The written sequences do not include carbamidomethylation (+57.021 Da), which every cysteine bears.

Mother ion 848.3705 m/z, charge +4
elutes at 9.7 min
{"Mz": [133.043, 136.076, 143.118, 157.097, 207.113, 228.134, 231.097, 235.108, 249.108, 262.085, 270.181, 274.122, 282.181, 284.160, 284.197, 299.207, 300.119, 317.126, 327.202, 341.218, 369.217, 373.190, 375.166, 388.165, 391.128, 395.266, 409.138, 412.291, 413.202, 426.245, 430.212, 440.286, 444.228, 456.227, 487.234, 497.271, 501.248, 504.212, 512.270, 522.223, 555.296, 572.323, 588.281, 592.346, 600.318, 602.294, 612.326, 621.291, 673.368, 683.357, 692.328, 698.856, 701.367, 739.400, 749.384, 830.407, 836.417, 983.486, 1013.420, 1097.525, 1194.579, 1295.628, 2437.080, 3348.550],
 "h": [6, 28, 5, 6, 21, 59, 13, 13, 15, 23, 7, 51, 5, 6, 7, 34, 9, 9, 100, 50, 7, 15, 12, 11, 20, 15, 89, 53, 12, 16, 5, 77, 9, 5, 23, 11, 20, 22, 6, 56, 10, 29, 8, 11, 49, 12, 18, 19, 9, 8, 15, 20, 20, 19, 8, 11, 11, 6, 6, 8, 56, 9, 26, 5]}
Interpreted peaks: [(426.245, "y4+"), (612.326, "y5+ +W"), (749.384, "y6+ +H"), (836.417, "y7+ +S"), (983.486, "y8+ +F"), (1097.525, "y9+ +N"), (1194.579, "y10+ +P"), (1295.628, "y11+ +T"), (2437.080, "y21+"), (235.108, "b2+ +YA"), (207.113, "a2+"), (133.043, "imm(C(cam))"), (136.076, "imm(Y)")]
Ranking:
1. YATDTCELPEREEGEGEETPNFSHWGPPR - strong, 90%
PTMs: only the fixed ones; Molecular formula: C145H208N40O53S; Theoretical neutral mass: 3389.4531 Da; Backbone bonds with an ion: 10 of 28; Precursor neutral mass: 3389.453 Da; Stretches of unproven order: Y1-A2, T3-L8, P9-E18, G26-R29

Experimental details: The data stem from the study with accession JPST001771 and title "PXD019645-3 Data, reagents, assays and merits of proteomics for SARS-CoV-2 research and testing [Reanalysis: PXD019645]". Conditions of this sample: material: cells. Proteolytic enzyme: trypsin. Analysis was carried out on Orbitrap Fusion Lumos.